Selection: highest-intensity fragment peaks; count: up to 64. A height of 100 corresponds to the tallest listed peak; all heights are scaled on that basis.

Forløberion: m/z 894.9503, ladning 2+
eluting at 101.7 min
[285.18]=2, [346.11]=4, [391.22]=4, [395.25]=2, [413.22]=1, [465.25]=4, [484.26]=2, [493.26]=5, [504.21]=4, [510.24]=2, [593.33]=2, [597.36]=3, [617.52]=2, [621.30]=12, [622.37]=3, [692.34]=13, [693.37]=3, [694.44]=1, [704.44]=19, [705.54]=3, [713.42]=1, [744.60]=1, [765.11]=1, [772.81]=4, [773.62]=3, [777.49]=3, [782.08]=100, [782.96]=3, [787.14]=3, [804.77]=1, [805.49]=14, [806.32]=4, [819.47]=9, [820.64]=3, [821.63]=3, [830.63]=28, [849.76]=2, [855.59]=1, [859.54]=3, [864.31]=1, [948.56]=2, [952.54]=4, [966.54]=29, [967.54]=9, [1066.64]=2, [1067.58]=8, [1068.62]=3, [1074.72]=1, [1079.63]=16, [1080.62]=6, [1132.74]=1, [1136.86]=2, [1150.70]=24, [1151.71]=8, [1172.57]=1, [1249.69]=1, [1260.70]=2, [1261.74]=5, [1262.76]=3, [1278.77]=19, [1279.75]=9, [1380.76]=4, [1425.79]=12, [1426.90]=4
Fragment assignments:
- b3-H2O, 346.11
- y3, 391.22
- b4-H2O, 493.26
- y4, 504.21
- b5-H2O, 621.30
- b6-H2O, 692.34
- y6, 704.44
- y6 13C, 705.54
- y13++, 782.08
- b7-H2O, 805.49
- b7-H2O 13C, 806.32
- y7, 819.47
- y7 13C, 820.64
- y14++, 830.63
- y8-H2O, 948.56
- b8-H2O, 952.54
- y8, 966.54
- y8 13C, 967.54
- b9-H2O, 1067.58
- y9, 1079.63
- y9 13C, 1080.62
- y10, 1150.70
- y10 13C, 1151.71
- b10, 1172.57
- y11-H2O, 1260.70
- y11-NH3, 1261.74
- y11-NH3 13C, 1262.76
- y11, 1278.77
- y11 13C, 1279.75
- b12-H2O, 1380.76
- y12, 1425.79
- y12 13C, 1426.90
Top candidate: EPHFQAIFDSILSER, 99%
PTMs: none
Elemental formula: C81H121N21O25
Matched intensity: 85%
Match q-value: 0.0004

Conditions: Species listed for the study: Mesomycoplasma hyopneumoniae 232 and Mycoplasma feriruminatoris. The sample: strain: 232; material: cells; medium: Hayflick medium without glucose with 0.5% sodium pyruvate; time: 48 h growth. Proteolysis was carried out with trypsin. Spectra from LTQ Orbitrap Velos, fragmentation method CID. Fragment m/z values are accurate only to about 0.5.